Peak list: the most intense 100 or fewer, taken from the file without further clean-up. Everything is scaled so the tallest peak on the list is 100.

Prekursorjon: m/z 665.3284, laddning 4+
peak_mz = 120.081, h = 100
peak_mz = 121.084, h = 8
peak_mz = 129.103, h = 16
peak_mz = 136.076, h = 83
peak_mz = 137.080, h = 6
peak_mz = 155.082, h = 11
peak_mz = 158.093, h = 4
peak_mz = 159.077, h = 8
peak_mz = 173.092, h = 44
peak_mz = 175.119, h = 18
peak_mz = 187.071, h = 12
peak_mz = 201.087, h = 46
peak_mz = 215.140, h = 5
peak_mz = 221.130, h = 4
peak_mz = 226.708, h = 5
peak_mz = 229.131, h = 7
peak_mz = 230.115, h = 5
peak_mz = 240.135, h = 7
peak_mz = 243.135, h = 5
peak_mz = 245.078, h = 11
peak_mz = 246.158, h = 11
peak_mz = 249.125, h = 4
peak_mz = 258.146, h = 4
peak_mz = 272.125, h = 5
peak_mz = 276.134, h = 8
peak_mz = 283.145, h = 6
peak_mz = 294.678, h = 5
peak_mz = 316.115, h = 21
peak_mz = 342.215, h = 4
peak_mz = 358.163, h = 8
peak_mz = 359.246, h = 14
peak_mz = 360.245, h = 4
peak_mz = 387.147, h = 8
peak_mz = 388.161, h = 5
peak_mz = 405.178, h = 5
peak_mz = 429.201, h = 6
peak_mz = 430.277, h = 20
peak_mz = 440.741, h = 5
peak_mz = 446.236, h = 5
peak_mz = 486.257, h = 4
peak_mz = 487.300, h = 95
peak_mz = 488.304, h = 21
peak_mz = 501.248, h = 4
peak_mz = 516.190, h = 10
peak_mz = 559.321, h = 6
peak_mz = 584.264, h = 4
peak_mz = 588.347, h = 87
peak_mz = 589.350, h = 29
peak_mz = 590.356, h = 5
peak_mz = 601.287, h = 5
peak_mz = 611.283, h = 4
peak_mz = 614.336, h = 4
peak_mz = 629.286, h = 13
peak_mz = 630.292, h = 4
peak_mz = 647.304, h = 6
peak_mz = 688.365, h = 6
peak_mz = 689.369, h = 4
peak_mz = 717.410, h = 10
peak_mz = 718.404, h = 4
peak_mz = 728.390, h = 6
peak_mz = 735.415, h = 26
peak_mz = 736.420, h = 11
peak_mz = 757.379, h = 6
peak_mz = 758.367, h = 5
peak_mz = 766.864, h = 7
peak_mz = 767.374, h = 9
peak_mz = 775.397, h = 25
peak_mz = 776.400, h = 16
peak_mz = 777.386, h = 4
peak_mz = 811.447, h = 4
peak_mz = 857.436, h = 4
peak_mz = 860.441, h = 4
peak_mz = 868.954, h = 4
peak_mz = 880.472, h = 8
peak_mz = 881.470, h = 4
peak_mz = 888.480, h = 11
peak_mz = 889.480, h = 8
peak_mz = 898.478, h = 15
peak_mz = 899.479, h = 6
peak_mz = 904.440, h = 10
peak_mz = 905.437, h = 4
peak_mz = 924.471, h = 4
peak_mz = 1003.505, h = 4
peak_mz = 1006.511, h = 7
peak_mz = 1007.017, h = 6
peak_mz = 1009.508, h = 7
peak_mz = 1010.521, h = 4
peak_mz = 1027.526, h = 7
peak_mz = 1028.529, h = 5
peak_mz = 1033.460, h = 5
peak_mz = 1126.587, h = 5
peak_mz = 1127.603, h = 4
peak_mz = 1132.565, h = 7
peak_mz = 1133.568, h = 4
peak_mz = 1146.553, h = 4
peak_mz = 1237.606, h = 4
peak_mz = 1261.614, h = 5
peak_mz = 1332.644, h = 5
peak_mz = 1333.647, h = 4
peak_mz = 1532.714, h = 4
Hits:
1. AEADEIFQELEKEVEYFTGALAR: 99%
Modified residues: none
Molecular formula: C119H180N28O41
Precursor error: -0.6 ppm
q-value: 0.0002
Peak assignments:
120.081,immonium F
487.300,y5
588.347,y6
136.076,immonium Y
201.087,b2
173.092,a2
589.350,y6 isotope
735.415,y7
488.304,y5 isotope
316.115,int. EAD
430.277,y4
175.119,y1
898.478,y8
359.246,y3
629.286,b6
187.071,int. AD
245.078,int. DE
246.158,y2
736.420,y7 isotope
717.410,y7-H2O
516.190,b5
159.077,int. TG
387.147,b4
358.163,int. DEI
276.134,int. FQ
880.472,y8-H2O
121.084,immonium F isotope
1027.526,y9
766.864,b13++
1009.508,y9-H2O
240.135,int. EK-H2O
1006.511,y17-H2O++
229.131,y2-NH3
899.479,y8 isotope
429.201,int. ADEI
1007.017,y17-H2O++ isotope
137.080,immonium Y isotope
294.678,y6++
230.115,int. TGA
215.140,int. EI-CO
1033.460,b9
243.135,int. EI
590.356,y6 2nd isotope
1028.529,y9 isotope
272.125,b3
1126.587,y10
440.741,y8-H2O++
405.178,int. FQE
601.287,a6
221.130,int. FT-CO
881.470,y8-H2O isotope
342.215,y3-NH3
486.257,int. EKEV
158.093,y1-NH3
1237.606,y11-H2O
630.292,b6 isotope
249.125,int. FT
258.146,int. EK
1146.553,b10
1532.714,b13
718.404,y7-NH3
868.954,y15-H2O++

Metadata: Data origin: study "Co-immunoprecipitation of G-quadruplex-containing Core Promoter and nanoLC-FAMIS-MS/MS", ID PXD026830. Origin (species): Homo sapiens. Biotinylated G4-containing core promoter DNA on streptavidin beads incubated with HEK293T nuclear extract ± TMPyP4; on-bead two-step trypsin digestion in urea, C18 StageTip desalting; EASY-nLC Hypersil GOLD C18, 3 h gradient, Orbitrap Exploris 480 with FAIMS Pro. Sample details: strain: HEK293T; material: nuclear extract; extract: pull-down with biotinylated G4-containing core promoter DNA; treatment: TMPyP4; dose: 20 µM. Protease for the digest: trypsin. Spectra from Orbitrap Exploris 480, fragmentation method HCD.